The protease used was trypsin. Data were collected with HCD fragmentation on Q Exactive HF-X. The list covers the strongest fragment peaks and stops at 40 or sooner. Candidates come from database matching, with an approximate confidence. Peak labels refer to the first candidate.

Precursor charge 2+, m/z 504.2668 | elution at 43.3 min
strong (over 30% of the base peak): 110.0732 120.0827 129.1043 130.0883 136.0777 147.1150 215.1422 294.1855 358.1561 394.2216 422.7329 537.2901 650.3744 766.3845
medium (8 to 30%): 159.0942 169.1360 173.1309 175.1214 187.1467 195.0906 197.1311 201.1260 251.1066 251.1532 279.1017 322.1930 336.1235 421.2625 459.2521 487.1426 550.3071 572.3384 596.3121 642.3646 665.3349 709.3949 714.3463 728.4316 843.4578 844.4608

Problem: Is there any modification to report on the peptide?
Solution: None.

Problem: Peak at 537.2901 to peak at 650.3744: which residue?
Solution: The difference is 113.0843, which corresponds to leucine or isoleucine (L/I), residue mass 113.0841.

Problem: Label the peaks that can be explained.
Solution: 147.1150 -> y1 | 294.1855 -> y2 | 537.2901 -> y4 | 650.3744 -> y5 | 394.2216 -> y6^2 | 844.4608 -> y7 | 422.7329 -> y7^2 | 358.1561 -> b3 | 714.3463 -> b6 | 129.1043 -> y1-H2O | 130.0883 -> y1-NH3 | 195.0906 -> internal GH | 251.1532 -> internal HL | 110.0732 -> immonium H | 120.0827 -> immonium F | 136.0777 -> immonium Y | 159.0942 -> immonium W

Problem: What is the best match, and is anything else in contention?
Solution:
- YGHLGWFK [near certain, 99%]

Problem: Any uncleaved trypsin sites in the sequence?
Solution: Zero.

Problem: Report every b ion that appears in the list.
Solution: b3 and b6.

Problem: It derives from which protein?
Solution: Peptide transporter (CKN69_12365, A0A5F0MCX7, Carnobacterium divergens), residues 109 to 116; the same sequence is also encoded elsewhere (other genes: 1).